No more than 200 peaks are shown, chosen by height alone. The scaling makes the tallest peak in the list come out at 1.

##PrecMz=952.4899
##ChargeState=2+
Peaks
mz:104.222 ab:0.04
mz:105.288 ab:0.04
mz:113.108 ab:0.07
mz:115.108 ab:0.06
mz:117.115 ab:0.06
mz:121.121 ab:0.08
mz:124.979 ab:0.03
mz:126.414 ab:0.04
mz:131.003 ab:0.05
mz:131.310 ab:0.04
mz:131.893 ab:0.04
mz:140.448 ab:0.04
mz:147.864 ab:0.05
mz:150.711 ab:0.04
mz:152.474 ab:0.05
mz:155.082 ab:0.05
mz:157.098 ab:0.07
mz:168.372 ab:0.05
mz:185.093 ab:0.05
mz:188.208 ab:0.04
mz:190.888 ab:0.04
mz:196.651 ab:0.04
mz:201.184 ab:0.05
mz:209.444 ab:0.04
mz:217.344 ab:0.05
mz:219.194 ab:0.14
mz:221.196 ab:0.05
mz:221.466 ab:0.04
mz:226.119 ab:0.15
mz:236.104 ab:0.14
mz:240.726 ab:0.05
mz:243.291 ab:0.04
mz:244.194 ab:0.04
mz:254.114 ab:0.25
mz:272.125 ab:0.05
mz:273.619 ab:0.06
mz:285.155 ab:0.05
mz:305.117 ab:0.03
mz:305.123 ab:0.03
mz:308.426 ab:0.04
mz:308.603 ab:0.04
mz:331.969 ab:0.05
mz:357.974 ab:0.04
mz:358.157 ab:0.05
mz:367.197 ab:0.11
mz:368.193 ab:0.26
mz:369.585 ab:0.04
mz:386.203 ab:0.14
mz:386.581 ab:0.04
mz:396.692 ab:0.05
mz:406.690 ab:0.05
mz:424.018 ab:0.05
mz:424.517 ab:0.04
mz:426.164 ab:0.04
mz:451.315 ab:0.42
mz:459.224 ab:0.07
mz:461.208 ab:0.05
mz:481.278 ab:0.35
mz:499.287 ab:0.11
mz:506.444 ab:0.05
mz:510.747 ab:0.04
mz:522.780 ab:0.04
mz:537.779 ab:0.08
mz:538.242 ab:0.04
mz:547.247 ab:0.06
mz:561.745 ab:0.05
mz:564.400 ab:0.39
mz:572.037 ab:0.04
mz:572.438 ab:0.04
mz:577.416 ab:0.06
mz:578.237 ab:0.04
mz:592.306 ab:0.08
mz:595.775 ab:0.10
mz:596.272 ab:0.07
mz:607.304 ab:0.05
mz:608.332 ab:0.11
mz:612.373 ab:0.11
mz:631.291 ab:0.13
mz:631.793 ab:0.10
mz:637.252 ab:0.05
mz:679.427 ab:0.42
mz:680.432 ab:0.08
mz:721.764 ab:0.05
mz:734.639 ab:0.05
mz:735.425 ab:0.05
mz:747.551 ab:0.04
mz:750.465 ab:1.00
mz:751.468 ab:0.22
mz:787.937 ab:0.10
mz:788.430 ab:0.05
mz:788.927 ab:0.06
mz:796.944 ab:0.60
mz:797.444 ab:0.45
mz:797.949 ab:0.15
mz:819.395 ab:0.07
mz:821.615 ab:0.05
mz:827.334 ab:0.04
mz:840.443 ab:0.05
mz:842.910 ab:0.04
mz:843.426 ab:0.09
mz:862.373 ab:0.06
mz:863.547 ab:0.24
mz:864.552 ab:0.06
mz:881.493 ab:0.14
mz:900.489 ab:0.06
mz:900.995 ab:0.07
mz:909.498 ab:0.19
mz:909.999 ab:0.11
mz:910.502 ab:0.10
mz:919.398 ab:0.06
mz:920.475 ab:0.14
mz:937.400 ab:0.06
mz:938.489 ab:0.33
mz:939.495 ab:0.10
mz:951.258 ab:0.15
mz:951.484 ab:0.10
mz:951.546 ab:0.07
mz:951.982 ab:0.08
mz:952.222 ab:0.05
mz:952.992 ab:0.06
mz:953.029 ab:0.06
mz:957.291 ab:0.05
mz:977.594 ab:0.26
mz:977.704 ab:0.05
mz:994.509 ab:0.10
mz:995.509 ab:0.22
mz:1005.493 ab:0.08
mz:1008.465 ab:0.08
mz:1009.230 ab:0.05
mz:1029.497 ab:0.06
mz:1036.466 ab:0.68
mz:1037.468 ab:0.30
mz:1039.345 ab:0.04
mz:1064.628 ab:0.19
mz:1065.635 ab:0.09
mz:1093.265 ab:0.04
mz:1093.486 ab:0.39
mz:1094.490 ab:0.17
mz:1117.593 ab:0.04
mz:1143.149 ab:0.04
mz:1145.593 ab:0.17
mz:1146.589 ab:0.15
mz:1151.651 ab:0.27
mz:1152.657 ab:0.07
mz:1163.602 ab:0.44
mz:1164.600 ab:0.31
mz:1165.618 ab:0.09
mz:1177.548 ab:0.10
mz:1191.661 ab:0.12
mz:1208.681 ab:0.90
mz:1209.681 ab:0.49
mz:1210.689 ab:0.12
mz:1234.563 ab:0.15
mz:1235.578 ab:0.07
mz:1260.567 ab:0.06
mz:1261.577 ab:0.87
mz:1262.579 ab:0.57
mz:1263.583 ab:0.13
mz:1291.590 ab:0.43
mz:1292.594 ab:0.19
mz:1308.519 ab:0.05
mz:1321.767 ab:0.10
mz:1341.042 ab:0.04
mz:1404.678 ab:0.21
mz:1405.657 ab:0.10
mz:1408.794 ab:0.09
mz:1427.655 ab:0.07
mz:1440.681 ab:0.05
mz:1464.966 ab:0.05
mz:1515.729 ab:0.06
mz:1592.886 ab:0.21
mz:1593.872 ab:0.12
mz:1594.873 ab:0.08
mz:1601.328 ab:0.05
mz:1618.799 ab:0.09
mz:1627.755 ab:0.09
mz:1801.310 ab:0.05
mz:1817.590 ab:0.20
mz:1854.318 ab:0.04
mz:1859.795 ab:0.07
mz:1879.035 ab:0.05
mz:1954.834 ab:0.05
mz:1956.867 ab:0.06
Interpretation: (+304.21)-T(+79.97)PP(+15.99)GSSGGQRQK(+304.21)
Est. probability: 65%
Other candidates: (+304.21)-T(+79.97)P(+15.99)PGSSGGQRQK(+304.21) 30%
The fragments leave the site open.
Measured neutral mass: 1902.965 Da
Peak assignments (first sequence): y9 = 1208.681; y9 M+1 = 1209.681; y8 = 1151.651; y6 = 977.594; y4 = 863.547; y7 = 1064.628; y9 M+2 = 1210.689; y9-NH3 = 1191.661; y7 M+1 = 1065.635; tag reporter = 121.121; y8 M+1 = 1152.657; tag reporter = 113.108; y4 M+1 = 864.552; tag reporter = 117.115; tag reporter = 115.108

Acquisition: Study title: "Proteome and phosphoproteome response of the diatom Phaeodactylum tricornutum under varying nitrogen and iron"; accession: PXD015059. The origin of the sample is Phaeodactylum tricornutum. Recorded for this sample: material: cells; fraction: fraction 1. The mass spectrometer used for acquisition was LTQ Orbitrap Velos.